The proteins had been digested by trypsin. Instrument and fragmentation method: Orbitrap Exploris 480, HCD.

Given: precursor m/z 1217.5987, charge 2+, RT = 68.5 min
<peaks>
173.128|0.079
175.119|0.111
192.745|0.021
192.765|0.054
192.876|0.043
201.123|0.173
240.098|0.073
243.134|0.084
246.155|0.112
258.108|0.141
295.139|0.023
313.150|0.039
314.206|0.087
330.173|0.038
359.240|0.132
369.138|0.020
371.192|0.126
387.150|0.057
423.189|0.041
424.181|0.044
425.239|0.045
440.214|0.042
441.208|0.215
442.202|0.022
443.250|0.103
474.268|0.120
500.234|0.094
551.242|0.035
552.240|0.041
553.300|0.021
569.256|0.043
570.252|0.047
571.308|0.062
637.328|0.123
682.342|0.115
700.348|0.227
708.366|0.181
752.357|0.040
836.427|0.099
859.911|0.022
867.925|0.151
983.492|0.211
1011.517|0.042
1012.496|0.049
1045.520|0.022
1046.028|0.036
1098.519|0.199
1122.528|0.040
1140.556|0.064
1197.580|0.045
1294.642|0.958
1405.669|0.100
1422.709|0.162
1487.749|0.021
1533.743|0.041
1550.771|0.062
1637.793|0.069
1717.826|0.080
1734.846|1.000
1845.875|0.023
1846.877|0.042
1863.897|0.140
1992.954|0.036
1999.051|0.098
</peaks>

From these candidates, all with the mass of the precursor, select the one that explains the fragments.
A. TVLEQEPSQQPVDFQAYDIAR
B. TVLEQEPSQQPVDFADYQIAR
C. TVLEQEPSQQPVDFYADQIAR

A; TVLEQEPSQQPVDFQAYDIAR. Matched ions (b and y): 24 for A, 21 for B and 21 for C.

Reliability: 99%
Peaks accounted for: y15 (1734.846), y11 (1294.642), b6 (700.348), int(PSQQ) (441.208), y8 (983.492), y9 (1098.519), y6 (708.366), b2 (201.123), y12 (1422.709), y15++ (867.925), int(EQ) (258.108), y16 (1863.897), y3 (359.240), int(LEQ) (371.192), y5 (637.328), y4 (474.268), b6-H2O (682.342), y2 (246.155), y1 (175.119), b4 (443.250), y12-NH3 (1405.669), y7 (836.427), int(LEQE) (500.234), b3 (314.206), int(LE) (243.134), y15-NH3 (1717.826), a2 (173.128), int(EQ-H2O) (240.098), y14 (1637.793), b10 (1140.556), y13 (1550.771), b5 (571.308), int(EQE) (387.150), b9 (1012.496), b4-H2O (425.239), y10 (1197.580), int(QPVD) (440.214), y16-NH3 (1846.877), y13-NH3 (1533.743), b10-H2O (1122.528), int(PSQ) (313.150), y16-H2O (1845.875), int(PSQ-H2O) (295.139), b5-H2O (553.300), int(EQE-H2O) (369.138)